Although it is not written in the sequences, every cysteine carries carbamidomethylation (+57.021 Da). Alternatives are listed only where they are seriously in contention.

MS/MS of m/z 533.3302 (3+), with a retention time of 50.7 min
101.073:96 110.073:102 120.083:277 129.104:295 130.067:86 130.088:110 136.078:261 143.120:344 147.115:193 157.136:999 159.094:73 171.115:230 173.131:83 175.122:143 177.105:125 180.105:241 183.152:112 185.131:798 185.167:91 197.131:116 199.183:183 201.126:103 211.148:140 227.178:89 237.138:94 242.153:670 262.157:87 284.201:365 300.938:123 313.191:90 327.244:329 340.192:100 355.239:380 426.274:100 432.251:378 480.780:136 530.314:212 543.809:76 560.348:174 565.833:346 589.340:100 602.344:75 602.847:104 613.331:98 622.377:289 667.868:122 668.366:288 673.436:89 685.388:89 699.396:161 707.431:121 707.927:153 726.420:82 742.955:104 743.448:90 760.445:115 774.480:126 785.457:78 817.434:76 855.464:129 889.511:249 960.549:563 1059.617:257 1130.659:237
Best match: IAGIIAVADTIKPTSK
Conf.: near certain, 99%
Modified residues: none
Elemental formula: C72H128N18O22
Monoisotopic mass: 1596.9451 Da
Error: +14.8 ppm
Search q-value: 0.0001
Precursor neutral mass: 1596.969 Da
Residues whose order the peaks leave open: P13-S15
Identified fragments: 147.12 is y1, 432.25 is y4, 560.35 is y5, 673.44 is y6, 774.48 is y7, 889.51 is y8, 960.55 is y9, 480.78 is y9^2, 1059.62 is y10, 530.31 is y10^2, 1130.66 is y11, 565.83 is y11^2, 622.38 is y12^2, 707.43 is y14^2, 742.96 is y15^2, 185.13 is b2, 242.15 is b3, 355.24 is b4, 129.10 is y1-H2O, 130.09 is y1-NH3, 157.14 is a2, 327.24 is a4, 143.12 is internal GI-CO, 171.12 is internal GI, 199.18 is internal II-CO, 227.18 is internal II, 284.20 is internal GII, 707.93 is y14^2 M+1

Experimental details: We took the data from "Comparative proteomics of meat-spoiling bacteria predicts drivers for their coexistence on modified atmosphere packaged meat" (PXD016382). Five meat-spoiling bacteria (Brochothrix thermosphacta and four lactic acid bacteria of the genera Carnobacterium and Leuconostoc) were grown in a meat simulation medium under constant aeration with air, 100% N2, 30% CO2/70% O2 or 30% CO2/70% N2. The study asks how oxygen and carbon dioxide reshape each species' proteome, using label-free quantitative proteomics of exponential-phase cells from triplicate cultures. Conditions of this sample: material: bacterial cells; medium: meat simulation medium; time: exponential growth phase. The protease used was trypsin. Instrument: Q Exactive HF-X, HCD.